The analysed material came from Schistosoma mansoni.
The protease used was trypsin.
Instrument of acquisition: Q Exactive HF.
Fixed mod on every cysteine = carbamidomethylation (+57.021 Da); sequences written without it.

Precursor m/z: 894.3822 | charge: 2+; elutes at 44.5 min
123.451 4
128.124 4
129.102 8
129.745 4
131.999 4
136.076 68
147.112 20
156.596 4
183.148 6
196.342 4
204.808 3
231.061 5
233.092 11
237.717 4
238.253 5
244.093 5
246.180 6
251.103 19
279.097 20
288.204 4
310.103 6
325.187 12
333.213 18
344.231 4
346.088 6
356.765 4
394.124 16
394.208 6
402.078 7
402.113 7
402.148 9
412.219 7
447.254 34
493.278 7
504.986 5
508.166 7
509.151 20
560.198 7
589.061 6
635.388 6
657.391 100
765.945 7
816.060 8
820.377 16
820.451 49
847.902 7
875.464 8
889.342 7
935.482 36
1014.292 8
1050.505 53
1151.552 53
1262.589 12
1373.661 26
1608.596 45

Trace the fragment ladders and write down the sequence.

The precursor ion (m/z 894.3822, charge 2+) has a neutral mass of 1786.750 Da.

y ions in order from the C-terminus, measured from water plus a proton (19.018):
y1 147.112: +128.094 = K
y2 246.180: +99.068 = V
y3 333.213: +87.033 = S
y4 447.254: +114.041 = N
y6 657.391: +210.137 = possibly L/I + P
y7 820.451: +163.060 = Y
y8 935.482: +115.031 = D
y9 1050.505: +115.023 = D
y10 1151.552: +101.047 = T
MH+ - last y ion: 636.21 = an unread stretch

Take a proton (1.007) as the start and read the b series from the N-terminus:
b2 279.097: +278.090 = possibly D + Y, or F + M, or M + M(+15.99)
b3 394.124: +115.027 = D
b4 509.151: +115.027 = D

From b 509.151, y 1151.552 and the neutral mass: 128.06 = Q

These steps get as far as <278.090>DDQTDDY<210.137>NSVK, leaving the gaps open.

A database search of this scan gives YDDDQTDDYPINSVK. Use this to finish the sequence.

The gap of 278.090 is YD, calculated 278.090.
The gap of 210.137 is PI, calculated 210.137.
Whole peptide: calculated 1786.753 Da, measured 1786.750.

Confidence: firm
Peak identities: 147.112 is y1 +K, 246.180 is y2 +V, 333.213 is y3 +S, 447.254 is y4 +N, 657.391 is y6 +PI, 820.451 is y7 +Y, 935.482 is y8 +D, 1050.505 is y9 +D, 1151.552 is y10 +T, 279.097 is b2 +YD, 394.124 is b3 +D, 509.151 is b4 +D, 129.102 is y1-H2O, 1262.589 is y11-NH3, 251.103 is a2, 231.061 is int(DD), 244.093 is int(DQ), 325.187 is int(PIN), 346.088 is int(DDD), 412.219 is int(PINS), 136.076 is imm Y